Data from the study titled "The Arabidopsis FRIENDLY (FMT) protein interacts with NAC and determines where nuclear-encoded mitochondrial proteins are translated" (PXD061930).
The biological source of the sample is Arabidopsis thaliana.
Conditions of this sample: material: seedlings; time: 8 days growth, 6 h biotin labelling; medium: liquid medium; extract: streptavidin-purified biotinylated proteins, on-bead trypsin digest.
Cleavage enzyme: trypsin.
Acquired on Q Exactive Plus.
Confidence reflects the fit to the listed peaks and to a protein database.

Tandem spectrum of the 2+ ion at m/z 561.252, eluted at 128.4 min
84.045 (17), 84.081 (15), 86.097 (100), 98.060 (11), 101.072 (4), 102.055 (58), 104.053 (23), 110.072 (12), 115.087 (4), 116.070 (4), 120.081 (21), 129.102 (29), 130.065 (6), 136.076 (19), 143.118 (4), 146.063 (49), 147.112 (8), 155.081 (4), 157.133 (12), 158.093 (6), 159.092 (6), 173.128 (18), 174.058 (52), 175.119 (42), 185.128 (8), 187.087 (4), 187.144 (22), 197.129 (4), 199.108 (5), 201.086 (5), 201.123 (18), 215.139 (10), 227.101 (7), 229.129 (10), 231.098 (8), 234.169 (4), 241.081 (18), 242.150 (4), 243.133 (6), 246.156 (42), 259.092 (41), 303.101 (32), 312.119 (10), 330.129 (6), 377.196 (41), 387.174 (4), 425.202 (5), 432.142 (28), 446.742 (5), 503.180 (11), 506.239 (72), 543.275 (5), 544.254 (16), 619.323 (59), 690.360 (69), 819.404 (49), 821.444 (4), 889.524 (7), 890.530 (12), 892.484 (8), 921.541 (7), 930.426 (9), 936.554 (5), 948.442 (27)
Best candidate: [Acetyl]-MEEALEMAR (99%)
Modified residues: acetylation on the N-terminus
Chemical formula: C45H76N12O17S2
Calculated mass: 1120.4893 Da
Intensity explained: 75%
Cleavages seen: 8 of 8
Order not shown by the fragments: none
Fragment annotation: 84.045 [Imm-E-H2O], 86.097 [Imm-L/I], 102.055 [Imm-E], 104.053 [Imm-M], 146.063 [a1], 157.133 [internal AL-CO], 158.093 [y1-NH3], 174.058 [b1], 175.119 [y1], 185.128 [internal AL], 201.086 [internal EA], 215.139 [internal LE-CO], 229.129 [y2-NH3], 231.098 [internal EE-CO], 241.081 [internal EE-H2O], 243.133 [internal LE], 246.156 [y2], 259.092 [internal EE], 303.101 [b2], 312.119 [internal EEA-H2O], 330.129 [internal EEA], 377.196 [y3], 432.142 [b3], 503.180 [b4], 506.239 [y4], 619.323 [y5], 690.360 [y6], 819.404 [y7], 930.426 [y8-H2O], 948.442 [y8]